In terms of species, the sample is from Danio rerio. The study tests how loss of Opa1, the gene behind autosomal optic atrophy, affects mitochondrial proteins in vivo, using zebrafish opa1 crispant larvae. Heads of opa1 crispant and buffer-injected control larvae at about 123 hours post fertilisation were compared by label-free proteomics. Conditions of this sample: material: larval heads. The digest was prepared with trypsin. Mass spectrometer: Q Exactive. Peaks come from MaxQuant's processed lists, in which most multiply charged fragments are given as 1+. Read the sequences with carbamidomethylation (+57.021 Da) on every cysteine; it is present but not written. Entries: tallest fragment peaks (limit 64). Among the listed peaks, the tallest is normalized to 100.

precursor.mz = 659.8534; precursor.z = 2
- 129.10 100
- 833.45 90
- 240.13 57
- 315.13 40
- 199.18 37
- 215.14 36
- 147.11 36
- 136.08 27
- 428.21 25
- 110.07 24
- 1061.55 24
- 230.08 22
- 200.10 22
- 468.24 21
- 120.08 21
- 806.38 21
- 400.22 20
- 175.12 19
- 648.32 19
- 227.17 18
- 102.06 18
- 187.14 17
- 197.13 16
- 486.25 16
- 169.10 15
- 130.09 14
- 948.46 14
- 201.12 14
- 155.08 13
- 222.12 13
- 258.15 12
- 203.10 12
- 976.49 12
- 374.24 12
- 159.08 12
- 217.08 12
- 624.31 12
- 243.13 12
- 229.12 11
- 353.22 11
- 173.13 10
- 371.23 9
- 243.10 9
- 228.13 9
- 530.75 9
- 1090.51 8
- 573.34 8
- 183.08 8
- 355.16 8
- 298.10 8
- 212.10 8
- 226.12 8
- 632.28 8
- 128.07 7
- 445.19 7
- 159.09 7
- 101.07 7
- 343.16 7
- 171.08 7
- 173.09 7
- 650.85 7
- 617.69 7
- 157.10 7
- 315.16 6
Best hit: EKLDPYAQNLK, confident, 99%
Modifications: none
Formula: C59H95N15O19
Theoretical neutral mass: 1317.6929 Da
Bond coverage: 6 of 10
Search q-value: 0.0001
Observed mass: 1317.692 Da
Explained peaks: imm Q = 101.07, a1 = 102.06, y1-H2O = 129.10, y1-NH3 = 130.09, imm Y = 136.08, y1 = 147.11, b2-H2O = 240.13, b2 = 258.15, b3-H2O = 353.22, b3 = 371.23, y3 = 374.24, b4-H2O = 468.24, b4 = 486.25, y5 = 573.34, precursor-H2O(2+) = 650.85, y7 = 833.45, y8 = 948.46, y9 = 1061.55